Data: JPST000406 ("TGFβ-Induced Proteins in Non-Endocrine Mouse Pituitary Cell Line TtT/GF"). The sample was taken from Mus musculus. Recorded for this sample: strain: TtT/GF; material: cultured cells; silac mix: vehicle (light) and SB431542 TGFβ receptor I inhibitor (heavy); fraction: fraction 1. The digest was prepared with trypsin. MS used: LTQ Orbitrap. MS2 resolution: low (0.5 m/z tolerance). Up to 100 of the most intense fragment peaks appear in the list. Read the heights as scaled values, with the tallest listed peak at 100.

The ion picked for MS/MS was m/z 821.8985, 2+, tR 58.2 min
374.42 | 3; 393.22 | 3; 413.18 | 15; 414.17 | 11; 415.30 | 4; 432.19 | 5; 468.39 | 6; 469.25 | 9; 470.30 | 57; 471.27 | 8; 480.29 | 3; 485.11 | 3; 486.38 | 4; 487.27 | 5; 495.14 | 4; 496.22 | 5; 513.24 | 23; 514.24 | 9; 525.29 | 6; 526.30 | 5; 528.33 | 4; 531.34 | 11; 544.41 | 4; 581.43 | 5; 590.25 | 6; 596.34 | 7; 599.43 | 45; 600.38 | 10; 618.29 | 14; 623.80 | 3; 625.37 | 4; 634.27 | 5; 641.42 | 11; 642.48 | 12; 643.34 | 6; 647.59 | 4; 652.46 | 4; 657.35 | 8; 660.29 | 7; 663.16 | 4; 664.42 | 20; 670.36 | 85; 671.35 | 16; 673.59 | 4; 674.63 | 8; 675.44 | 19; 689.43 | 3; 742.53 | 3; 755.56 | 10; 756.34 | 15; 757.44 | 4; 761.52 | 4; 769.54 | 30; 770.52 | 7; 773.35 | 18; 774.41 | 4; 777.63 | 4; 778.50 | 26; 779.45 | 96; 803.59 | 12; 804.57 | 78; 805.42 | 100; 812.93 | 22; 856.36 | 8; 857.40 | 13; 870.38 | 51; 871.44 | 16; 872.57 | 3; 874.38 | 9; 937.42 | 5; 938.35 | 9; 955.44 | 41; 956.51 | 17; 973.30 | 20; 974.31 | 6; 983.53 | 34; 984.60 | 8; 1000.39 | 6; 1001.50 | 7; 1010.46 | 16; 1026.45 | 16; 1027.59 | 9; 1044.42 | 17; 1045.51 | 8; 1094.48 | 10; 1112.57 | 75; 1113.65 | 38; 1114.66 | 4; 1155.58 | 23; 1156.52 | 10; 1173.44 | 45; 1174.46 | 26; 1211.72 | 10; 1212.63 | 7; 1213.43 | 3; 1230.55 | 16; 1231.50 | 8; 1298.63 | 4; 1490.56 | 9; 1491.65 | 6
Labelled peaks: y3 413.18 | y4 470.30 | y5 599.43 | y6 670.36 | y7 769.54 | y8 870.38 | y9 983.53 | y10 1112.57 | y11 1211.72 | y12 1298.63 | b4 432.19 | b5 531.34 | b6 660.29 | b7 773.35 | b8 874.38 | b9 973.30 | b10 1044.42 | b11 1173.44 | b12 1230.55 | b14 1490.56 | y6-H2O 652.46 | y10-H2O 1094.48 | b5-H2O 513.24 | b7-NH3 756.34 | b8-H2O 856.36 | b8-NH3 857.40 | b9-H2O 955.44 | b10-H2O 1026.45 | b11-H2O 1155.58 | parent-H2O^2+ 812.93 | y4 13C 471.27 | y5 13C 600.38 | y6 13C 671.35 | b7-NH3 13C 757.44 | y7 13C 770.52 | b7 13C 774.41 | y8 13C 871.44 | b9-H2O 13C 956.51 | b9 13C 974.31 | y9 13C 984.60 | b10-H2O 13C 1027.59 | b10 13C 1045.51 | y10 13C 1113.65 | b11 13C 1174.46 | b12 13C 1231.50 | b14 13C 1491.65
Shortlist:
#1 DDNSVELTVAEGPYK(+6): near certain
Chemical formula: C64[13C]6H109N17O28
Error: -0.3 ppm
Matched intensity: 59%
Protein: Neutral alpha-glucosidase AB (Ganab, Q8BHN3)
Position in protein: 134-148
Order not fixed by the main ion series: D1-N3, P13-Y14